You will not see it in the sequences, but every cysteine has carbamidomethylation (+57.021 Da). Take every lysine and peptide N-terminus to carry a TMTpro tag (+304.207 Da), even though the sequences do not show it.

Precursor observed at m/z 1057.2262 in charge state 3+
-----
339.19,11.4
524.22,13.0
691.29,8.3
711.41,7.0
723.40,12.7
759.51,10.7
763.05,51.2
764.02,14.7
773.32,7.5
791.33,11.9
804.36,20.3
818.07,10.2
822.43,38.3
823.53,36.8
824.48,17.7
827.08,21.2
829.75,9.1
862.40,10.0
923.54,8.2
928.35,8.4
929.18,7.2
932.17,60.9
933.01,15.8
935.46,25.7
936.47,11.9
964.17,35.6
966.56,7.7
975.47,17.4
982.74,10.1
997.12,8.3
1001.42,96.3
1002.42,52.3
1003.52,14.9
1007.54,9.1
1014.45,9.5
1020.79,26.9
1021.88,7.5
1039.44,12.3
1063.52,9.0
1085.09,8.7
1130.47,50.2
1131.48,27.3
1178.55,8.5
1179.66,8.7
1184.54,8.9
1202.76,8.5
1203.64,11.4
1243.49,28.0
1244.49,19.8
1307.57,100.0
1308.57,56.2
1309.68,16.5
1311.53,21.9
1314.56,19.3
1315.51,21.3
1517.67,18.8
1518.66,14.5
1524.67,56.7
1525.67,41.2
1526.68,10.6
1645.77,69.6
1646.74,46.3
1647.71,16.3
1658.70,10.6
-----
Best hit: EFAAVLQDEPLQPLALEPLTEEEQR
How sure: 99%
Calculated monoisotopic mass: 3168.6515 Da | Precursor mass error: +1.7 ppm | Bond coverage: 13 of 24 | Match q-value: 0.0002 | Protein match: GRB10-interacting GYF protein 1 (GIGYF1, O75420) | Position in protein: 64-88 | Organism: Homo sapiens
Assigned peaks: 1307.57 = b(9), 1001.42 = y(8), 1645.77 = b(12), 932.17 = y(16)²⁺, 1524.67 = y(13), 1308.57 = b(9)+i, 1002.42 = y(8)+i, 763.05 = y(13)²⁺, 1130.47 = y(9), 1646.74 = b(12)+i, 1525.67 = y(13)+i, 822.43 = b(5), 964.17 = b(15)²⁺, 1243.49 = y(10), 1131.48 = y(9)+i, 1020.79 = b(16)²⁺, 935.46 = b(6), 827.08 = y(14)²⁺, 804.36 = b(5)-H2O, 1244.49 = y(10)+i, 1314.56 = y(11), 1517.67 = b(11), 1518.66 = b(11)+i, 723.40 = b(4), 936.47 = b(6)+i, 791.33 = y(6), 759.51 = b(11)²⁺, 818.07 = y(14)-H2O²⁺, 1063.52 = b(7), 1085.09 = b(17)²⁺, 1178.55 = b(8), 928.35 = b(14)²⁺, 773.32 = y(6)-H2O

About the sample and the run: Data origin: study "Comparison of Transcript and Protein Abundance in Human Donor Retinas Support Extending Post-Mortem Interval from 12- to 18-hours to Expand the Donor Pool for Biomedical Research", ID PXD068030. Organism(s): Homo sapiens. Cleaved with trypsin. Acquired on Orbitrap Eclipse with CID. The fragment scans are low resolution (about ±0.5 m/z).